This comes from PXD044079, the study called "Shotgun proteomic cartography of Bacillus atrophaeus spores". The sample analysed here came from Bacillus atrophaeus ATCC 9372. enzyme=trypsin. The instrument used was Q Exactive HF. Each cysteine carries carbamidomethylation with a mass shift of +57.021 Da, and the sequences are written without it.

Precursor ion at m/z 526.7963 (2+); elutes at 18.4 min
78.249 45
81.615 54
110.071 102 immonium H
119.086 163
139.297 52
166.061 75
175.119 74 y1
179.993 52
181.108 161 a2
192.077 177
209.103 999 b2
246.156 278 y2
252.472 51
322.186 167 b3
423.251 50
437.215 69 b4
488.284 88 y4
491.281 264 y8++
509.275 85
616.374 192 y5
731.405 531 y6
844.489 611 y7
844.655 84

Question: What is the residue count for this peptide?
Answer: 9 amino acid residues.

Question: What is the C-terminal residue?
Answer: Arginine, written R.

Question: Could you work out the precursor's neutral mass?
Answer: It is 1051.578 Da, since (m/z − 1.00728) × 2 gives that value.

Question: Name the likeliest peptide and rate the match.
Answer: AHIDKLEAR
Assignment confidence: very high, 99%

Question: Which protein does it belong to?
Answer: Response regulator aspartate phosphatase (BATR1942_09930, A0ABN3ZBF2), residues 310 to 318.

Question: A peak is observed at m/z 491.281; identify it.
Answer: m/z 491.281 corresponds to y8++, i.e. the last 8 residues (HIDKLEAR), charge 2+.